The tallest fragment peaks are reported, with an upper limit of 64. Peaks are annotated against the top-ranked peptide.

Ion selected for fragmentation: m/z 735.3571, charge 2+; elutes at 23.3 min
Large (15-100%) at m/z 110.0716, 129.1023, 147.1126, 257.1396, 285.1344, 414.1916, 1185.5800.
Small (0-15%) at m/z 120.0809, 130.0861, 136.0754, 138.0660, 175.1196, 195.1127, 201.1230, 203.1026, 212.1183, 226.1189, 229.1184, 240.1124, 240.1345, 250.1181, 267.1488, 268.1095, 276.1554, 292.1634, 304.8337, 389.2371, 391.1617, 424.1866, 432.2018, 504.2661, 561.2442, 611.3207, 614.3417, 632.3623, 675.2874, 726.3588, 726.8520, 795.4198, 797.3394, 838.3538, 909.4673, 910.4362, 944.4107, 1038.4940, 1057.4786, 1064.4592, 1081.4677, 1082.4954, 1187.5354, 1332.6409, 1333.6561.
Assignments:
147.11	y1
276.16	y2
389.24	y3
504.27	y4
632.36	y5
795.42	y6
909.47	y7
1185.58	y9
1332.64	y10
285.13	b2
432.20	b3
561.24	b4
675.29	b5
838.35	b6
1081.47	b8
129.10	y1-18
130.09	y1-17
614.34	y5-18
414.19	b3-18
1064.46	b8-17
257.14	a2
726.36	parent-18^2
726.85	parent-17^2
201.12	DL-28 internal
229.12	DL internal
292.16	YK internal
391.16	FEN internal
424.19	FFE internal
110.07	imm(H)
120.08	imm(F)
136.08	imm(Y)
Ranked matches:
1. HFFENYKDLEK (prob. 99%)
PTMs: none
Molecular formula: C69H96N16O20
Error: +0.7 ppm
Share of listed intensity explained: 83%
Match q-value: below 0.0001
Measured neutral mass: 1468.700 Da
Stretches of unproven order: none

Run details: Digest: trypsin. The peptides were measured on Q Exactive.